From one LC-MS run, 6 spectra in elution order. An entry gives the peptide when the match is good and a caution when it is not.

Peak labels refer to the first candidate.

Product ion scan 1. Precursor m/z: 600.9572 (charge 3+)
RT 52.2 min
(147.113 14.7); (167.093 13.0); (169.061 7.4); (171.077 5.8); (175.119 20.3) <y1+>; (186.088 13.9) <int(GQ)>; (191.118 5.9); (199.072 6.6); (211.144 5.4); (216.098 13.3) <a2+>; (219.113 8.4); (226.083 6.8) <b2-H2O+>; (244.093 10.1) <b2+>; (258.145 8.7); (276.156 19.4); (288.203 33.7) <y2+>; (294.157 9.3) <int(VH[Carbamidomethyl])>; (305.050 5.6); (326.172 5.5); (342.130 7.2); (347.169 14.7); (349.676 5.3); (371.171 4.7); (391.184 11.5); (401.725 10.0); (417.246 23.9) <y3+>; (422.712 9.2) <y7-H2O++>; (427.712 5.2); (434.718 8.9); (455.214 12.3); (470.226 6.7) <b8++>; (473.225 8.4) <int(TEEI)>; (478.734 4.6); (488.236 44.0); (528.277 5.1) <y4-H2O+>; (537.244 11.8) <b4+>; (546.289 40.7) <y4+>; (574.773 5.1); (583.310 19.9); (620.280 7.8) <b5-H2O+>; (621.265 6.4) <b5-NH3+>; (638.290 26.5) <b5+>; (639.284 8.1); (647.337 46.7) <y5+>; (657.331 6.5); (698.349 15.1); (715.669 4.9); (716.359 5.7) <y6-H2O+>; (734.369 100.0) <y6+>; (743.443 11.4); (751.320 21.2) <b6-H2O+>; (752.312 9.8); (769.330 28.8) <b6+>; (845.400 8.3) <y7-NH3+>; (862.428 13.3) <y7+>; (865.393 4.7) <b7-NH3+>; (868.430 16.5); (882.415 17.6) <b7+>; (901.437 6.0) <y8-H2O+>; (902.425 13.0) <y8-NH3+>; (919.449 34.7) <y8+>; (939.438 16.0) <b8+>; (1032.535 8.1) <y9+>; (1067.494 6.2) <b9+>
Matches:
#1 NEVH[Carbamidomethyl]TMLGQSTEEIR (0.70)
Observed mass: 1799.850 Da

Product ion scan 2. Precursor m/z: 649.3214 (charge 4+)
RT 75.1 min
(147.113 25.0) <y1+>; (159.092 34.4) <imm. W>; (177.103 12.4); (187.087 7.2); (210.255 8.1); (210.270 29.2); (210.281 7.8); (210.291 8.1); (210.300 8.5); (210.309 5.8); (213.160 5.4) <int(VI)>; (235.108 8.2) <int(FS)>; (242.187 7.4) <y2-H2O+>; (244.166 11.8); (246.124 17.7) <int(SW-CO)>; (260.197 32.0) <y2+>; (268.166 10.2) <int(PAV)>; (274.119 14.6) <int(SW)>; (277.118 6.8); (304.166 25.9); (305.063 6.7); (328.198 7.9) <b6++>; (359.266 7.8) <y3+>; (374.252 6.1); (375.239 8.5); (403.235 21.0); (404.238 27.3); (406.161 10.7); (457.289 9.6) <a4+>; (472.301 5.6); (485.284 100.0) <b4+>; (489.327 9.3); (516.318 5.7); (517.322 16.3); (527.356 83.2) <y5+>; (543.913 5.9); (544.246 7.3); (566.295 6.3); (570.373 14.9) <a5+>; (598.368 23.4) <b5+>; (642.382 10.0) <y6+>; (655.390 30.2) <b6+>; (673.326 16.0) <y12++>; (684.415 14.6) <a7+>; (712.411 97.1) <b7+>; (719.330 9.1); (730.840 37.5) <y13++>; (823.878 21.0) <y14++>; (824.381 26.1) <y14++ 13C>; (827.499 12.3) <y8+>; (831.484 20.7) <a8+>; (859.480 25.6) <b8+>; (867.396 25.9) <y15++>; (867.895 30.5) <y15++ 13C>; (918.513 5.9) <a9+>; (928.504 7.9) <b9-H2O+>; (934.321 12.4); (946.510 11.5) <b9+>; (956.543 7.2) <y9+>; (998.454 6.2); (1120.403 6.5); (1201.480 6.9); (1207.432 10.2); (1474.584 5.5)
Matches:
#1 RLSQLGGFSWDNC[Carbamidomethyl]DEGKDPAVIK isolated at M+2 (0.99)
Calculated monoisotopic mass: 2591.2438 Da; Share of listed intensity explained: 71%; Source protein: Ganglioside GM2 activator (Gm2a, Q60648); Observed mass: 2593.256 Da (M+2 peak)

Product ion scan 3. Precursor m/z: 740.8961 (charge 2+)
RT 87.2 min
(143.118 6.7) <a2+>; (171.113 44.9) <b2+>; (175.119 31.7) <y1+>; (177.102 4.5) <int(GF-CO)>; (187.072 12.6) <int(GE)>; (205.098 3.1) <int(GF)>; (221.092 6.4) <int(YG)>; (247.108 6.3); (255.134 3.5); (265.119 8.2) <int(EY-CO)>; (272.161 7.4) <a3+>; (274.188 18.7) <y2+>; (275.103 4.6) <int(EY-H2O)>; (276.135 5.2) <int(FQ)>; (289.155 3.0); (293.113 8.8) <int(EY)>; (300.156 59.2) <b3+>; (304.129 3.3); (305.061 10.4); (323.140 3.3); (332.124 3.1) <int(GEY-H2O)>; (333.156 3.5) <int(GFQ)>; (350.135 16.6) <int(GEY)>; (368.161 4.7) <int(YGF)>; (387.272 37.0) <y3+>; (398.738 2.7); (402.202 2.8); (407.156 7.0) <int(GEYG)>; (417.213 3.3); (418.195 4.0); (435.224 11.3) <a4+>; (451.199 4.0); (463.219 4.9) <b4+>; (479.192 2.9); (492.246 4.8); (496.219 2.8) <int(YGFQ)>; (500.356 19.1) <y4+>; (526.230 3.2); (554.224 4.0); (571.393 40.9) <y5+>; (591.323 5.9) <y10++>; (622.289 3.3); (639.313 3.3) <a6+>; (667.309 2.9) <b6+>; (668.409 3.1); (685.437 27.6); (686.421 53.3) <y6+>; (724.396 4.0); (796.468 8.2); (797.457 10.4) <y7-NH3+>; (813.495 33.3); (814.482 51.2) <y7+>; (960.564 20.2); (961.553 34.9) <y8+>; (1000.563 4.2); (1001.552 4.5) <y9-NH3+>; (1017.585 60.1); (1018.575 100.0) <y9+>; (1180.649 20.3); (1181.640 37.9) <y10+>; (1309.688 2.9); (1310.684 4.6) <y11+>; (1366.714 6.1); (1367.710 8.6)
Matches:
#1 LGEYGFQN[Deamidated]AILVR (0.45)
#2 LGEYGFQN[Deamidated]ALIVR (0.45)
I/L variants: identical fragment masses.
Observed mass: 1479.778 Da

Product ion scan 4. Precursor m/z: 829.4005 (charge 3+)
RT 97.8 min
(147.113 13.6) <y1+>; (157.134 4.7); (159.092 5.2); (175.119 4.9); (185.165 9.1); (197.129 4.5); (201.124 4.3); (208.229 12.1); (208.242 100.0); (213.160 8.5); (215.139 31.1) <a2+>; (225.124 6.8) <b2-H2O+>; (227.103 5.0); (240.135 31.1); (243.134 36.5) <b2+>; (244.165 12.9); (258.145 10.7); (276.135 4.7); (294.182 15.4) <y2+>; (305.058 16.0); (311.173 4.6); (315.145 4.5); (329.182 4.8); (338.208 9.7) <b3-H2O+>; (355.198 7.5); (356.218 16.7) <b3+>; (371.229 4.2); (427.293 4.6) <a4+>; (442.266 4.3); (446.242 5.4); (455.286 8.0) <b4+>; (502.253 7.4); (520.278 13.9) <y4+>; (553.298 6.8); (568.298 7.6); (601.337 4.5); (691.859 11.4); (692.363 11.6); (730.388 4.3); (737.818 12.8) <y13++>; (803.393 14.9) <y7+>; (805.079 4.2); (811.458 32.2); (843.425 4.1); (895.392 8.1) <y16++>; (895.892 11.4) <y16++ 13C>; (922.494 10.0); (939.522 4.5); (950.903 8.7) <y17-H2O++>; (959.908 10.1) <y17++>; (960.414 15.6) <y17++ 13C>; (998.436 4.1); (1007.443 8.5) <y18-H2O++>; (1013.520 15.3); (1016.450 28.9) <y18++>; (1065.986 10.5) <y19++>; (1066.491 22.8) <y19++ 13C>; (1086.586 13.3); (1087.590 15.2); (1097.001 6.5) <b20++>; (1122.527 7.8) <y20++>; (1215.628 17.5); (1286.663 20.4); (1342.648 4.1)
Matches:
#1 ELLVIELSDNPGVHEPGEPEFK and a calcium ion in place of two protons (+37.947 Da), position not fixed by the fragments (0.40)
Observed mass: 2485.180 Da

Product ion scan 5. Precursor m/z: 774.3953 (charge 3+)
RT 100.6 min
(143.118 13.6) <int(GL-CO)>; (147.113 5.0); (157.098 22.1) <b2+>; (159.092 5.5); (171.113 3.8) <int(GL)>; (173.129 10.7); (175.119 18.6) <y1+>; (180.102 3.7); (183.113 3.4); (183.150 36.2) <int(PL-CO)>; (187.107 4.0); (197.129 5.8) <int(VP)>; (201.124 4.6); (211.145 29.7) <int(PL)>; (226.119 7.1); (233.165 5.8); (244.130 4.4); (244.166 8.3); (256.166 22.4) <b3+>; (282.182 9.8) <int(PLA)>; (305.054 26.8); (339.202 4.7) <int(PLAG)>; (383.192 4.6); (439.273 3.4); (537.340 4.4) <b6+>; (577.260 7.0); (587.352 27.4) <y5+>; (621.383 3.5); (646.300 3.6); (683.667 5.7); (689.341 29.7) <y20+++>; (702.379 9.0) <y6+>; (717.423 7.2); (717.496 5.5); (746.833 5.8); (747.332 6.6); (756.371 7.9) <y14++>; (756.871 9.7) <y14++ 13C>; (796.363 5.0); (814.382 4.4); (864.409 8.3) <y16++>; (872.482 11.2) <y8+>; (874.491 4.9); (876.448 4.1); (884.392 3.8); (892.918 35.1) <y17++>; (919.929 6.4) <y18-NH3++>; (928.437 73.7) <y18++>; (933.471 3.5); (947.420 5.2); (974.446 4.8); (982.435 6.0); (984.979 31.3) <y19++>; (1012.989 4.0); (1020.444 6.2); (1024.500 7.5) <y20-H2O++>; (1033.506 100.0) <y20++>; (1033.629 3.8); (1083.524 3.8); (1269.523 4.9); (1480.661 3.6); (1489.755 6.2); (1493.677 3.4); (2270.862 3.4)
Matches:
#1 GVVPLAGTDGETTTQGLDGLLER with a sodium ion in place of a proton (+21.982 Da) (unlocalised) (0.90)
Source protein: Fructose-bisphosphate aldolase C (Aldoc, P05063); Observed mass: 2320.164 Da

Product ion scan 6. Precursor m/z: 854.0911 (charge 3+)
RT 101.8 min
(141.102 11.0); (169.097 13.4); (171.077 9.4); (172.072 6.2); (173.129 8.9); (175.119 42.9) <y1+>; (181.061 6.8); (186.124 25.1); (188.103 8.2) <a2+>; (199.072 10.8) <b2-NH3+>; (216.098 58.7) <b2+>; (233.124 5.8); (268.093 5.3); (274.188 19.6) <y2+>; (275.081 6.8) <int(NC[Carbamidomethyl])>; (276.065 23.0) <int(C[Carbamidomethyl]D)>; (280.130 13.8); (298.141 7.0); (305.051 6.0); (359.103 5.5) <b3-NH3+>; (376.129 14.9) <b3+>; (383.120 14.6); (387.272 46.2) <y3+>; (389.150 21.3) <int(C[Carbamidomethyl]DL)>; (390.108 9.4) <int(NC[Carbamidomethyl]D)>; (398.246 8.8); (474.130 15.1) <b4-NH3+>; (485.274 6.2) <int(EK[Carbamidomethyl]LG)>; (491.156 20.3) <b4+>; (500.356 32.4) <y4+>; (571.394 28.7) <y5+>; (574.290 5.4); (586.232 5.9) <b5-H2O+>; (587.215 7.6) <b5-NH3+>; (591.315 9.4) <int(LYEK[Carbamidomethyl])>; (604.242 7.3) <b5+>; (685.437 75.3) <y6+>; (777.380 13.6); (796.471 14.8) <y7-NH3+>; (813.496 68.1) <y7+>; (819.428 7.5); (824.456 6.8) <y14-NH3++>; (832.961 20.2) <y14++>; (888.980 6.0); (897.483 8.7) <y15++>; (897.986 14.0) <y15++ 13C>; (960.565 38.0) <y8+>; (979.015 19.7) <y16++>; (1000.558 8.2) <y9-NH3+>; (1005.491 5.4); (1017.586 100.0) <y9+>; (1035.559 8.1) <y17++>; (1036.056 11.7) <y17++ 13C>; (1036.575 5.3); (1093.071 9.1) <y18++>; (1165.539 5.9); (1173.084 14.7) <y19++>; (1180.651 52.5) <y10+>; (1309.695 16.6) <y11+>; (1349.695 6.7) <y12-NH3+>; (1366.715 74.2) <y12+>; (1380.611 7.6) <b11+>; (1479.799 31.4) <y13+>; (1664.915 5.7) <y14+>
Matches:
#1 TNC[Carbamidomethyl]DLYEK[Carbamidomethyl]LGEYGFQNAILVR (0.90)
Calculated monoisotopic mass: 2559.2428 Da; Precursor mass error: +3.4 ppm; Share of listed intensity explained: 84%; Source protein: Albumin (Alb, P07724); Observed mass: 2559.251 Da

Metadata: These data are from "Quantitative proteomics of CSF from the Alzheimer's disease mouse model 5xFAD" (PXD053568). Source organism: Mus musculus. The study tests how amyloid pathology in the 5xFAD Alzheimer's disease mouse model changes the cerebrospinal fluid proteome, using an improved CSF collection method. CSF from 7-month-old 5xFAD mice and wild-type littermates (n = 5 each) was analysed by label-free LC-MS/MS with both data-dependent and data-independent acquisition. 5 µL CSF digested with LysC/trypsin in ammonium bicarbonate with deoxycholate, reduced and alkylated, STAGE-tip C18 desalting; EASY-nLC 1000, 120 min gradient, Q Exactive HF, DDA and DIA; label-free quantification. Sample conditions: material: cerebrospinal fluid. Enzymatic digestion was performed using trypsin. Instrument: Q Exactive HF (fragmentation by HCD).